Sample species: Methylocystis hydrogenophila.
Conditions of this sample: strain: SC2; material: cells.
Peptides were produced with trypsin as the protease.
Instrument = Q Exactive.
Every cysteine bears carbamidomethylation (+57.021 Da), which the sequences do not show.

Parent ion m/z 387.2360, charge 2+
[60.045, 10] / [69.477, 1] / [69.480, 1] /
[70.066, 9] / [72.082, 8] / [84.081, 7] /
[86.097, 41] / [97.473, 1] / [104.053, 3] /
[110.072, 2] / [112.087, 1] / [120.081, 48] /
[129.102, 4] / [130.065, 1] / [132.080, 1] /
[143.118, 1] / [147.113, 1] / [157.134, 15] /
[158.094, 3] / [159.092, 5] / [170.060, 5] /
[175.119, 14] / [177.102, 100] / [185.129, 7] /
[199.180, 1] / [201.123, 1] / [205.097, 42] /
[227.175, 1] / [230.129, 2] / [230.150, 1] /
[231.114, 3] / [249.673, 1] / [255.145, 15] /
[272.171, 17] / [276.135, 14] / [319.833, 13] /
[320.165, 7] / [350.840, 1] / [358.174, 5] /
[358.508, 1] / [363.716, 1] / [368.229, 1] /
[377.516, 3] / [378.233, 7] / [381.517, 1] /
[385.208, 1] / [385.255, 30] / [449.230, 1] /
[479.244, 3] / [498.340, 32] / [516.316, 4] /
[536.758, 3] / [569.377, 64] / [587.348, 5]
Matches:
#1 GFAIIPR - 98%
Modifications: none
Chemical formula: C37H60N10O8
Theoretical neutral mass: 772.4596 Da
Share of listed intensity explained: 81%
Backbone bonds with an ion: 5 of 6
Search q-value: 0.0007
Neutral mass: 772.457 Da
Assignments:
177.102,a2
569.377,y5
120.081,imm(F)
205.097,b2
86.097,imm(L/I)
498.340,y4
385.255,y3
272.171,y2
157.134,internal AI-CO
255.145,y2-NH3
175.119,y1
276.135,b3
70.066,imm(P)
185.129,internal AI
378.233,p-H2O(2+)
158.094,y1-NH3
112.087,imm(R-NH3)
199.180,internal II-CO
368.229,y3-NH3
249.673,y4(2+)
227.175,internal II